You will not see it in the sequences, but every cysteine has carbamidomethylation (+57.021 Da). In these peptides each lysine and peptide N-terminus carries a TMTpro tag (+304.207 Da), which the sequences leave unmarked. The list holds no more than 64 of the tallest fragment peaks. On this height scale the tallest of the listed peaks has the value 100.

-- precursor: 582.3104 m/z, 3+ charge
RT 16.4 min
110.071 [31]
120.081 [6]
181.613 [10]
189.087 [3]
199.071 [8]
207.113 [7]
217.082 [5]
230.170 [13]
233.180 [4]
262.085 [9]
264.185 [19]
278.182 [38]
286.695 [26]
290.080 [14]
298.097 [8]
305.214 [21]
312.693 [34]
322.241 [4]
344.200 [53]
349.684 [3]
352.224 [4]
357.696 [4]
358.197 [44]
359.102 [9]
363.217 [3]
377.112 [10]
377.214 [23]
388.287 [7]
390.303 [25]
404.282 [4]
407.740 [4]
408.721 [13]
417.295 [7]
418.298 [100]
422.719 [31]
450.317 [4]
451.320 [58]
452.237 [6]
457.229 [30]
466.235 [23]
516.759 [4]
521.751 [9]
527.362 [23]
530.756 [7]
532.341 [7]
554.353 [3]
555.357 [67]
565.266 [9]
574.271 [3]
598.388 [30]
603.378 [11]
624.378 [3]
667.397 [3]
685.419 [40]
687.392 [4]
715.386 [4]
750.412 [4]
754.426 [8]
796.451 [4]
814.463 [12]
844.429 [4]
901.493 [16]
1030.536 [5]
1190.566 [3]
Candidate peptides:
* LHCESESFK (99%)
PTMs: only the fixed ones
Molecular formula: C64[13C]14H123N15[15N]4O23S
Monoisotopic mass: 1743.9111 Da
Error: -1.0 ppm
Backbone bonds with an ion: 8 of 8
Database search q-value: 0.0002
Species: Homo sapiens
Precursor neutral mass: 1743.909 Da
Fragment assignments:
- 110.07: H immonium
- 120.08: F immonium
- 189.09: ES-CO internal
- 199.07: ES-H2O internal
- 217.08: ES internal
- 262.09: CE-CO internal
- 278.18: b_2^2+
- 290.08: CE internal
- 298.10: HC internal
- 305.21: whole tag
- 358.20: b_3^2+
- 359.10: CES-H2O internal
- 377.11: CES internal
- 390.30: a_1
- 418.30: b_1
- 422.72: b_4^2+
- 451.32: y_1
- 457.23: b_5-H2O^2+
- 466.24: b_5^2+
- 521.75: b_6-H2O^2+
- 527.36: a_2
- 530.76: b_6^2+
- 555.36: b_2
- 565.27: b_7-H2O^2+
- 574.27: b_7^2+
- 598.39: y_2
- 685.42: y_3
- 687.39: a_3
- 715.39: b_3
- 796.45: y_4-H2O
- 814.46: y_4
- 844.43: b_4
- 901.49: y_5
- 1030.54: y_6
- 1190.57: y_7

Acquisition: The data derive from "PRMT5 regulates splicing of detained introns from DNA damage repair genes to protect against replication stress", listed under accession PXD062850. The sample analysed here came from Homo sapiens. Conditions of this sample: material: Merkel cell carcinoma cells. The enzyme used for digestion was trypsin. The spectra come from Orbitrap Eclipse, and fragmentation was by HCD.